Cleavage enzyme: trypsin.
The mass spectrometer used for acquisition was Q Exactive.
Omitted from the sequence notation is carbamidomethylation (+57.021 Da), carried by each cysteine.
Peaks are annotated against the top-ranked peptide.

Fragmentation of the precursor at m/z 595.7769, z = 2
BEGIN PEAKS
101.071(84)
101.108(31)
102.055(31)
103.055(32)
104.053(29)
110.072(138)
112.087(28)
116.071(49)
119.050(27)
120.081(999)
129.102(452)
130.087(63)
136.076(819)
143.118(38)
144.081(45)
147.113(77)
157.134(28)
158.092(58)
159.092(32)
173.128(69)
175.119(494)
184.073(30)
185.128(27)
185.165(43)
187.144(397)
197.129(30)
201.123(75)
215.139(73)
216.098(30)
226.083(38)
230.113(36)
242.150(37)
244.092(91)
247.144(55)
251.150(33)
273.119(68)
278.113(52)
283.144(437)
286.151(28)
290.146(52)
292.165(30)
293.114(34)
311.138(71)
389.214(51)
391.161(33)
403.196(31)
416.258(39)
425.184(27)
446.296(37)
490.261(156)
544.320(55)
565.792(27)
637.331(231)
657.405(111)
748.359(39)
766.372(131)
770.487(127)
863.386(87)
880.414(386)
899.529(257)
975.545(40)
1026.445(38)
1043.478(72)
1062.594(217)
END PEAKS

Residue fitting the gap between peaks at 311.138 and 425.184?
The match is asparagine (N): gap 114.046, residue mass 114.043.

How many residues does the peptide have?
Its length is 9 residues.

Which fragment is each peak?
- 175.119: y1 +R
- 290.146: y2 +D
- 389.214: y3 +V
- 490.261: y4 +T
- 637.331: y5 +F
- 766.372: y6 +E
- 880.414: y7 +N
- 1043.478: y8 +Y
- 311.138: b2 +FY
- 425.184: b3 +N
- 158.092: y1-NH3
- 273.119: y2-NH3
- 748.359: y6-H2O
- 863.386: y7-NH3
- 1026.445: y8-NH3
- 283.144: a2
- 173.128: TV-CO internal
- 201.123: TV internal
- 216.098: NE-CO internal
- 226.083: NE-H2O internal
- 244.092: NE internal
- 278.113: YN internal
- 391.161: NEF internal
- 102.055: Imm-E
- 112.087: Imm-R-NH3
- 120.081: Imm-F
- 136.076: Imm-Y

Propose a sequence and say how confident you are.
FYNEFTVDR
Match confidence: 0.99

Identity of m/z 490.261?
m/z 490.261 represents y4, namely the last 4 residues (TVDR), charge 1+.

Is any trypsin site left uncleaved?
No, none.